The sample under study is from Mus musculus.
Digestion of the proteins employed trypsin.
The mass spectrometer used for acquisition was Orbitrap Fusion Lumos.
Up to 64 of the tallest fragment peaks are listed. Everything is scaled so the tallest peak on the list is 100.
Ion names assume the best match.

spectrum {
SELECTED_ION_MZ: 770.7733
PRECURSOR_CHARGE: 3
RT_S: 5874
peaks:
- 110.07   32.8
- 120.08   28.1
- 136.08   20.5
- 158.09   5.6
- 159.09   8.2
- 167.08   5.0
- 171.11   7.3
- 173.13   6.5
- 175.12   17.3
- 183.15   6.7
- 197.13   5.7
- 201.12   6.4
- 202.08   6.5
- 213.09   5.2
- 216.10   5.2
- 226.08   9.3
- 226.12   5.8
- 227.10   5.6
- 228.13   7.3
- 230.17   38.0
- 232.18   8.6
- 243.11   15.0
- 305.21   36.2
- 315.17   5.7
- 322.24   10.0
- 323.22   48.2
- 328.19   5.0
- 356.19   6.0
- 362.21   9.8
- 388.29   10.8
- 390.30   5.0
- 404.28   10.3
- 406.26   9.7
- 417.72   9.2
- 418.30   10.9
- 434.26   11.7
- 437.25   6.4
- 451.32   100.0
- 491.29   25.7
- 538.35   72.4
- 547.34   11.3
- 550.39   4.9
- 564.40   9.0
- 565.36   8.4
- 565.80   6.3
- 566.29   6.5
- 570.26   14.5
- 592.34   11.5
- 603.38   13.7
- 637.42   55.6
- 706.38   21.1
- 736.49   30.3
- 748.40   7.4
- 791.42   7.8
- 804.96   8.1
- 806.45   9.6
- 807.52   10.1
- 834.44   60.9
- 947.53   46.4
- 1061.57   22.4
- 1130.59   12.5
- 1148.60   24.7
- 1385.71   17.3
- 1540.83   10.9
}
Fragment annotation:
451.32  y1
538.35  y2
637.42  y3
736.49  y4
807.52  y5
491.29  b1
592.34  b2
706.38  b3
834.44  b4
947.53  b5
1061.57  b6
1148.60  b7
1130.59  b7-H2O
806.45  a4
171.11  internal-AV
173.13  internal-SL-CO
201.12  internal-SL
202.08  internal-NS
216.10  internal-TN
228.13  internal-LN
243.11  internal-NQ
315.17  internal-LNS
356.19  internal-NQL
159.09  immonium W
305.21  intact tag
Best match: [TMTpro]-WTNQLNSLNQAVVSK[TMTpro] (confidence 99%)
Molecular formula: C90[13C]14H170N24[15N]4O30
Calculated monoisotopic mass: 2309.2989 Da
Mass error: -0.3 ppm
Share of listed intensity explained: 57%
Precursor neutral mass: 2309.298 Da
Order not fixed by the main ion series: L8-Q10